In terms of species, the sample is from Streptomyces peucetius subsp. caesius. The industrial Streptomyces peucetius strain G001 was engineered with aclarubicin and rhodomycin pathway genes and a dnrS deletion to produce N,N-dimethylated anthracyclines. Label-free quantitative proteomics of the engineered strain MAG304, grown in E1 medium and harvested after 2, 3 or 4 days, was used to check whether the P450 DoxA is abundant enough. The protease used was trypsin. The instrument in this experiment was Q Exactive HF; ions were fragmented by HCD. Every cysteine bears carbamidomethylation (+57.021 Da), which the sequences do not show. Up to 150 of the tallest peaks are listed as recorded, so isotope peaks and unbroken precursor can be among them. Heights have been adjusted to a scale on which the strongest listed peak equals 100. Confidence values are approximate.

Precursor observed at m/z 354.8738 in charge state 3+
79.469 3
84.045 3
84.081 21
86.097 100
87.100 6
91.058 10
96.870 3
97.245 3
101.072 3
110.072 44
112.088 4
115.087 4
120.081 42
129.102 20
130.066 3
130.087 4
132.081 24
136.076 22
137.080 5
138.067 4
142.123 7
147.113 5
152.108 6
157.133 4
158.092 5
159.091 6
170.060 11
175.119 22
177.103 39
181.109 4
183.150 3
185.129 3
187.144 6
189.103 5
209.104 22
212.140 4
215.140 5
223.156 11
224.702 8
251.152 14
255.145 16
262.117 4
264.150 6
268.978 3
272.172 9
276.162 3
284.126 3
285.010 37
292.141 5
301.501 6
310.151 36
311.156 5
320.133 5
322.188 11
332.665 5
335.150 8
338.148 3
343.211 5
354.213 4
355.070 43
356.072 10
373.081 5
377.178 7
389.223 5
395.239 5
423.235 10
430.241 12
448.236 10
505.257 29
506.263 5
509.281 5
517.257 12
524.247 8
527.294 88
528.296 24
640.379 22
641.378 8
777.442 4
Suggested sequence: LTAHLPSAPR, confident, 99%
PTMs: none | Chemical formula: C47H79N15O13 | Monoisotopic mass: 1061.5982 Da | Explained intensity: 52% | Backbone bonds with an ion: 8 of 9 | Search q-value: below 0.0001 | Species: Streptomyces peucetius | Observed mass: 1061.600 Da | Residues whose order the peaks leave open: L1-T2
Marked peaks: 86.097 (L/I immonium); 87.100 (L/I immonium isotope); 110.072 (H immonium); 112.088 (R-NH3 immonium); 158.092 (y(1)-NH3); 175.119 (y(1)); 181.109 (int AH-CO); 187.144 (a(2)); 209.104 (int AH); 215.140 (b(2)); 223.156 (int HL-CO); 251.152 (int HL); 255.145 (y(2)-NH3); 264.150 (y(5) 2+); 272.172 (y(2)); 292.141 (int TAH-H2O); 310.151 (int TAH); 311.156 (int TAH isotope); 322.188 (int AHL); 343.211 (y(3)); 389.223 (y(7) 2+); 395.239 (a(4)); 423.235 (b(4)); 430.241 (y(4)); 509.281 (y(5)-H2O); 527.294 (y(5)); 528.296 (y(5) isotope); 640.379 (y(6)); 641.378 (y(6) isotope); 777.442 (y(7))